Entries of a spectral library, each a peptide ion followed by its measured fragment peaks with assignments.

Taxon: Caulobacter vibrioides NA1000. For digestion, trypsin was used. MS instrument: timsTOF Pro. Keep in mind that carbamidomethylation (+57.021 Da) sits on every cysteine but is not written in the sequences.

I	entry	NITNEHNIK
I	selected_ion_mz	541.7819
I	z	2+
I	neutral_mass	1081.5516
质荷比  相对强度  归属
200.139  5  a2
252.103  2
329.183  6  b3
337.196  2
357.208  2  y3-NH3
365.193  1  internal HNI
374.238  6  y3
411.699  2
443.224  1  b4
454.201  2
472.237  1
480.747  4
482.202  5  internal TNEH
495.195  2  internal NEHN
495.238  1
511.298  15  y4
512.262  1
515.754  2
516.245  2
532.773  7  p-H2O++
568.241  2
573.269  2
579.214  3
596.243  9
597.227  2
598.242  2
605.275  2
608.283  3
610.267  2
622.322  4  y5-H2O
640.337  7  y5
681.329  4  a6
691.300  5
709.321  12  b6
711.336  3
719.335  2
720.326  4
727.339  2
737.349  2
737.365  2  y6-NH3
754.382  23  y6
765.351  2
806.346  1  b7-NH3
820.392  2
821.390  3
823.369  3  b7
837.405  10
838.404  12  y7-NH3
855.431  100  y7
857.458  1
865.411  4
919.431  2  b8-NH3
934.470  2
936.449  3  b8
954.464  2
960.490  7
968.516  11  y8
978.493  3
978.500  28
979.481  5
987.529  3
1047.512  8
1065.533  17
1082.559  37  p
END
Assignment confidence: 99%

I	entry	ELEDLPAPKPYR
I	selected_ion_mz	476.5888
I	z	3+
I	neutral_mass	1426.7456
质荷比  相对强度  归属
227.064  4  internal ED-H2O
245.076  11  internal ED
276.830  3
277.157  3
283.192  2
297.191  5  internal APK
312.156  2
313.161  2
326.169  2  internal DLP
330.153  3
330.703  3
338.095  2
339.188  2
350.094  2
356.185  2
358.162  9  internal LED
366.199  2
367.215  3
394.249  4
396.226  1
397.210  2  internal DLPA
416.748  2
417.220  2
418.182  1
418.208  9  y3-NH3
418.230  2
435.235  38  y3
436.329  1
447.226  1
455.207  1
456.214  2
469.191  7  b4-H2O
478.266  3
495.194  1
500.267  2
504.277  2
519.784  2
520.293  2
525.783  1
526.309  1
528.794  9  y9++
530.276  1
545.313  2
563.324  6  y4
570.312  3
572.288  2
584.312  12  y10-H2O++
593.317  10  y10++
599.262  2
600.352  1
642.367  5
648.360  2
660.378  13
660.382  71  y5
661.326  2
714.409  2
731.420  18  y6
731.443  3
733.404  2
741.371  2
813.448  2
828.472  100  y7
914.462  2
941.557  19  y8
END
Assignment confidence: 99%

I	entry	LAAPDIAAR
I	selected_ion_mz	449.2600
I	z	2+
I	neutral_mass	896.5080
质荷比  相对强度  归属
229.139  2
252.602  2
276.125  2
284.124  2  internal APD
285.120  2
293.067  2
296.648  2
314.648  2
317.192  11  y3
320.631  3
322.170  2
326.171  4  internal PDI
340.648  2
341.262  3
342.155  3
355.160  2  internal AAPD
357.201  3  y7++
362.159  2
366.655  2
375.681  2
376.706  2
380.166  2
397.156  2
397.672  2
412.184  2
418.182  3
418.688  3
427.196  3
430.277  23  y4
431.266  2
432.261  2
440.241  2
441.205  3
468.120  3
468.247  2  b5
480.228  2
498.302  4
511.210  2
514.228  2
535.197  2
545.278  3
545.304  57  y5
547.203  4
549.169  2
555.278  2
565.214  4
591.289  6
600.331  2
625.329  4  y6-NH3
627.334  2
637.329  2
642.324  2
642.354  100  y6
666.345  2
680.275  2
688.348  11
695.376  4  y7-H2O
713.392  50  y7
723.314  4
737.349  4
784.430  29  y8
784.458  3
793.406  7
853.382  6
END
Assignment confidence: 99%

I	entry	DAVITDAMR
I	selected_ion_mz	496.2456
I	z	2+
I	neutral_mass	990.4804
质荷比  相对强度  归属
240.165  4
259.139  3
286.136  4  b3
288.140  2
289.139  3
321.652  3
325.154  4
331.175  2
345.219  4
345.228  3
353.682  2  y6++
360.167  5  y3-NH3
360.176  3
360.233  2
377.196  13  y3
394.205  3  y7-H2O++
394.217  3
394.648  3
401.199  3  internal ITDA
420.708  2
424.184  2
424.197  2
441.803  43
448.217  2
452.172  2
456.238  4
459.236  2
464.258  2
484.683  4
487.738  3
491.273  3
492.220  13  y4
498.236  3
512.789  3
518.297  3
531.309  2
539.218  2
549.244  4
568.294  3
587.346  9
593.268  74  y5
593.331  3
594.286  4
601.339  2
603.253  4
623.302  2
628.383  3
637.263  2
645.324  2
659.331  6
667.391  2
679.360  3
688.344  4  y6-H2O
695.351  2
697.365  2
706.318  4
706.353  100  y6
789.375  3
805.419  16  y7
806.437  8
816.449  2
822.424  4
880.402  3
886.487  3
END
Assignment confidence: 99%